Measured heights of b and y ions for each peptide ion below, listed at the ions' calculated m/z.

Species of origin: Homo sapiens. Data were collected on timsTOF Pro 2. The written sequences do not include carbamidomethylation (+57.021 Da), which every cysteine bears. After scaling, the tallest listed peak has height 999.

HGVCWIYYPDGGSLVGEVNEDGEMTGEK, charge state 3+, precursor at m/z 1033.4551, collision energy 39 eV
454.187 218 b4
697.791 777 y13++
753.350 351 b6
803.867 717 y15++
847.383 574 y16++
852.896 490 b15++
916.413 134 b7
995.462 415 b18++
1010.444 722 y20++
1079.477 999 b8
1109.442 326 y10
1208.510 559 y11
1291.556 534 b10
1394.574 302 y13
1412.105 687 b26++
1606.726 49 y15

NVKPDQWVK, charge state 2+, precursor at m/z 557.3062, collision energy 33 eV
342.214 394 b3
432.261 278 y3
554.293 267 b5
560.319 257 y4
675.346 319 y5
682.352 348 b6
772.399 999 y6
868.431 262 b7
900.494 370 y7

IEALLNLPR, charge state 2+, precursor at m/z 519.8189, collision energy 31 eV
243.134 661 b2
314.171 876 b3
385.256 960 y3
499.299 999 y4
612.383 638 y5
725.467 853 y6
796.504 630 y7
925.547 307 y8

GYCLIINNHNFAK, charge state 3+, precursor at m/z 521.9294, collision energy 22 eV
381.123 139 b3
422.707 154 y7++
479.249 128 y8++
479.261 312 y4
535.791 232 y9++
592.333 278 y10++
607.291 51 b5
616.320 27 y5
672.348 999 y11++
730.363 164 y6
844.406 265 y7
957.490 246 y8
1070.574 104 y9

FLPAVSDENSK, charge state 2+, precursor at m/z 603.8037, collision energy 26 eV
261.160 497 b2
358.213 717 b3
429.250 590 b4
615.350 755 b6
679.289 546 y6
778.358 419 y7
849.395 668 y8
946.448 999 y9
973.463 443 b9

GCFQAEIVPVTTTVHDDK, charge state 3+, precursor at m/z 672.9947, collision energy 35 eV
218.059 451 b2
262.140 169 y2
365.128 258 b3
377.167 237 y3
493.186 201 b4
514.226 413 y4
556.783 345 y10++
564.224 341 b5
606.317 396 y11++
613.294 250 y5
693.266 372 b6
714.342 466 y6
727.380 161 y13++
762.899 305 y14++
806.350 216 b7
815.389 375 y7
900.462 360 y16++
905.419 222 b8
916.437 362 y8
1002.471 127 b9
1015.505 275 y9
1112.558 999 y10
1211.627 169 y11
1324.711 106 y12

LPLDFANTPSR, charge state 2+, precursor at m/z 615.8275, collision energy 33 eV
359.204 999 y3
574.294 793 y5
645.331 373 y6
792.400 846 y7
907.427 526 y8
1020.511 200 y9
1117.564 240 y10